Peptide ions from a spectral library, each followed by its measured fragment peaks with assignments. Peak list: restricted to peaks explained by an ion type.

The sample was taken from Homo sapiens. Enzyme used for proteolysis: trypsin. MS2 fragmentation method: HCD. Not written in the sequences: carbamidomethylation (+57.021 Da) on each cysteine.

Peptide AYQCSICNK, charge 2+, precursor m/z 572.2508
m=84.0449;h=18 "imm. Q-NH3"
m=84.0811;h=8 "imm. K-NH3"
m=86.0969;h=7 "imm. L/I"
m=101.0713;h=42 "imm. Q"
m=129.1023;h=16 "y1-H2O"
m=130.0864;h=4 "y1-NH3"
m=133.0435;h=4 "imm. C(cam)"
m=136.0758;h=75 "imm. Y"
m=147.1128;h=8 "y1"
m=207.1129;h=100 "a2"
m=235.1078;h=25 "b2"
m=244.1293;h=5 "y2-NH3"
m=261.1556;h=17 "y2"
m=274.1213;h=2 "internal IC"
m=275.0804;h=2 "internal CN"
m=289.0969;h=6 "internal QC"
m=292.1294;h=10 "internal YQ"
m=343.1452;h=5 "internal CSI-H2O"
m=361.1527;h=6 "internal CSI"
m=363.1666;h=8 "b3"
m=403.1760;h=3 "y3-H2O"
m=404.1601;h=10 "y3-NH3"
m=421.1864;h=42 "y3"
m=446.1941;h=33 "y7-H2O++"
m=534.2711;h=15 "y4"
m=536.7308;h=4 "y8++"
m=621.3029;h=31 "y5"
m=763.3168;h=1 "y6-H2O"
m=764.3038;h=8 "y6-NH3"
m=781.3327;h=59 "y6"
m=891.3788;h=5 "y7-H2O"
m=892.3682;h=29 "y7-NH3"
m=909.3928;h=19 "y7"
Estimated confidence: 0.99

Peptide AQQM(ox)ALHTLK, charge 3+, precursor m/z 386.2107
m=110.0717;h=43 "imm. H"
m=129.1028;h=100 "y1-H2O"
m=130.0865;h=65 "y1-NH3"
m=147.1133;h=60 "y1"
m=183.0768;h=71 "b2-NH3"
m=200.1033;h=63 "b2"
m=260.1962;h=17 "y2"
m=341.7157;h=10 "y6++"
m=361.2462;h=39 "y3"
m=470.2580;h=49 "y8-H2O++"
m=480.2950;h=11 "y4-H2O"
m=498.3033;h=78 "y4"
m=534.7812;h=35 "y9-NH3++"
m=535.2862;h=37 "y9-NH3++ M+1"
m=611.3905;h=16 "y5"
m=682.4291;h=47 "y6"
Estimated confidence: 0.99